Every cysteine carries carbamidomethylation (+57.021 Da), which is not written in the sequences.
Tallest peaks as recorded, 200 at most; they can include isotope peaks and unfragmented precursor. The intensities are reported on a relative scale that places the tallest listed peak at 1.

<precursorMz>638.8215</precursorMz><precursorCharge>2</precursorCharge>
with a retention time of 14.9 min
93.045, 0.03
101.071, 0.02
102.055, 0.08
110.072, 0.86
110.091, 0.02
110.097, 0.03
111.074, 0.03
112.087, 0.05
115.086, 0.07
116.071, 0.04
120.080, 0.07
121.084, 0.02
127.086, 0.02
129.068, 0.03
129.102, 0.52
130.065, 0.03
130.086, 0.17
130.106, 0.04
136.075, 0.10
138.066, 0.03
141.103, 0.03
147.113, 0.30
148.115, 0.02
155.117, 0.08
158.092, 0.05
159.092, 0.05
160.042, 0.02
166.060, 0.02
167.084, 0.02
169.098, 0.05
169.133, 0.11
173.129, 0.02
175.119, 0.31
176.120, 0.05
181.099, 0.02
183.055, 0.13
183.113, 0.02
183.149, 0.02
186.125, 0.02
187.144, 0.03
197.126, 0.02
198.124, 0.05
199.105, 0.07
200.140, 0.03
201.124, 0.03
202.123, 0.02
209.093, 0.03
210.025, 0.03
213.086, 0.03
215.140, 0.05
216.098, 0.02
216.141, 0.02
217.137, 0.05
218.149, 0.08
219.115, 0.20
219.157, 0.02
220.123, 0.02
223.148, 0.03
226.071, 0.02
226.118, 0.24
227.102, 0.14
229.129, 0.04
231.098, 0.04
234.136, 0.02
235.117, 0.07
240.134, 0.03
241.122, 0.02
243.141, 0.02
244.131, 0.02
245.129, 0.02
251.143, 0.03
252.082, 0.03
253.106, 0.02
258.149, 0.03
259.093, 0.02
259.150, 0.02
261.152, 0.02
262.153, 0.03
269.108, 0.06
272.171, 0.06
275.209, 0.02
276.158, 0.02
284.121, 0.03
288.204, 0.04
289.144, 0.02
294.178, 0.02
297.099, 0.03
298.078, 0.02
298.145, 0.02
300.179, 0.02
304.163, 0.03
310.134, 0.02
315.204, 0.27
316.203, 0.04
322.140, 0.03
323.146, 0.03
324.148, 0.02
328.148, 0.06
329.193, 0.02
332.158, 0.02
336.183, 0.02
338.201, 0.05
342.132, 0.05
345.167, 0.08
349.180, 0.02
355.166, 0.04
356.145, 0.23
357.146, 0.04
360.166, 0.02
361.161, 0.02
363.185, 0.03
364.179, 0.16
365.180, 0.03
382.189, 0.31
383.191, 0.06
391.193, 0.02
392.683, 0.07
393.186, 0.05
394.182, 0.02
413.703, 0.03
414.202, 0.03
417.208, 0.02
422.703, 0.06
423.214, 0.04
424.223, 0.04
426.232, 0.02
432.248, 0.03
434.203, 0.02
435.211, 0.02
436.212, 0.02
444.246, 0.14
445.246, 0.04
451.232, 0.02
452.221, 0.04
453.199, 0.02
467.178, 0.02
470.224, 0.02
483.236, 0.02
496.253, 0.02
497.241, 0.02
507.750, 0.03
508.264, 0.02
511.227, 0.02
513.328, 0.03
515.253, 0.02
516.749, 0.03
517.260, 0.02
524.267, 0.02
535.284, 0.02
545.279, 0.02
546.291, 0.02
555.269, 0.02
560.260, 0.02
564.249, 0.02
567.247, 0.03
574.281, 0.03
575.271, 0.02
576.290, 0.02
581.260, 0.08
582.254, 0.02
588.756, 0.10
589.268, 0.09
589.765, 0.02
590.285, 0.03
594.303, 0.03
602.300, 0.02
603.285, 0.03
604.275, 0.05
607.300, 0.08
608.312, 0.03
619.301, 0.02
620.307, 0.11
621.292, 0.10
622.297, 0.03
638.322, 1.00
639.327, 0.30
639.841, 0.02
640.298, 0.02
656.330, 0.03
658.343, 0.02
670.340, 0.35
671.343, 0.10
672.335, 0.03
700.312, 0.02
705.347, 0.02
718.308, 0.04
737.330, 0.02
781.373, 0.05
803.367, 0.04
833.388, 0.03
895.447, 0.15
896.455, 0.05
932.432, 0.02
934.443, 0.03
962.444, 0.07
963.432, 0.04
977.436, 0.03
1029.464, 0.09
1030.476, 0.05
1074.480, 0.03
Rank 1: no reliable match

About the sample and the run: The analysed material came from Mus musculus. Sample conditions: strain: C57BL/6J; material: retina; extract: global proteome (no glycan enrichment). The protease here was trypsin. The instrument in this experiment was LTQ Orbitrap Velos; ions were fragmented by HCD.